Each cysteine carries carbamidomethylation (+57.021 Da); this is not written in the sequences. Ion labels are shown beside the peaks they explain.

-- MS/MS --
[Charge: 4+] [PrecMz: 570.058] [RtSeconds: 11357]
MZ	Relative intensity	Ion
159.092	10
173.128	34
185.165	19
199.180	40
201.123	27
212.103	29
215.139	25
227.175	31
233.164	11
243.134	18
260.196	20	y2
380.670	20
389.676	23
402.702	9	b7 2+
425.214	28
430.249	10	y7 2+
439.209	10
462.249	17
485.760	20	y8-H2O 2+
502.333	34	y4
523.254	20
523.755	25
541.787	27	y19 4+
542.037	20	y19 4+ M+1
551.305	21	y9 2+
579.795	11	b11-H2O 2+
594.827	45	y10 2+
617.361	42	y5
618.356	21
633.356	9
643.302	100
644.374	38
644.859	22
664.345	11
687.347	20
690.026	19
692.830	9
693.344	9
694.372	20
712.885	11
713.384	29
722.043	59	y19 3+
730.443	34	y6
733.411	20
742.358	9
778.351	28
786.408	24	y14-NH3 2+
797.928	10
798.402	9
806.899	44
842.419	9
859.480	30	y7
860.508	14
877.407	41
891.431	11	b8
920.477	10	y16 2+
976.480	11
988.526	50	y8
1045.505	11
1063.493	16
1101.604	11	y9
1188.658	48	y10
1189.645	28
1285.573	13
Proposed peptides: {"LPNLHNDSVVSLEEIDKNLK": 0.99}
Intensity explained: 36%; Protein match: Calcineurin-binding protein cabin-1 (CABIN1, Q9Y6J0); Precursor neutral mass: 2276.203 Da; Order not shown by the fragments: P2-L4, H5-D7, K17-N18, L19-K20

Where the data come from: The sample derives from Homo sapiens. Sample details: strain: LoVo. Digest: trypsin. MS2 fragmentation method: HCD.